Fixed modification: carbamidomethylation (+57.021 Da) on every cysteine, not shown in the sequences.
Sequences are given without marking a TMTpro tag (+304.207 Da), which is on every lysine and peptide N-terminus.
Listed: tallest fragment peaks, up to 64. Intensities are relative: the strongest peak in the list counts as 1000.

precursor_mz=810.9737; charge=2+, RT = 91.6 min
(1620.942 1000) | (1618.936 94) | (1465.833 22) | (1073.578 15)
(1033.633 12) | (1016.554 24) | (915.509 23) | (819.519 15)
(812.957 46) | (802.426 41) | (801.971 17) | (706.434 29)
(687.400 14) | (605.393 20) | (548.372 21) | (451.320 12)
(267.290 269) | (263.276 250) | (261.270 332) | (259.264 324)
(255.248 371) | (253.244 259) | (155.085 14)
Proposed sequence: GPEVDITGPK
Probability: 90%
PTMs: only the fixed ones
Elemental formula: C60[13C]14H123N13[15N]4O22
Precursor error: -3.2 ppm
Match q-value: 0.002
From protein: Neuroblast differentiation-associated protein AHNAK isoform X20 (Ahnak, A0A9J7GVT0)
Organism: Cricetulus griseus
Order not shown by the fragments: G1-V4
Peak annotations:
  451.320 y1
  548.372 y2
  605.393 y3
  706.434 y4
  819.519 y5
  687.400 b4
  802.426 b5
  915.509 b6
  1016.554 b7
  1073.578 b8
  801.971 parent-H2O^2
  1620.942 parent

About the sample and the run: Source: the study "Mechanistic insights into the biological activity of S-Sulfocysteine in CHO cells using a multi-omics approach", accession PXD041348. organism=Cricetulus griseus. Sample details: run type: fraction series; strain: CHO-K1 GS; material: cells; extract: tryptic peptides, high pH reversed-phase fraction; fraction: fraction 2. Protease for the digest: trypsin. Acquisition instrument: timsTOF Pro.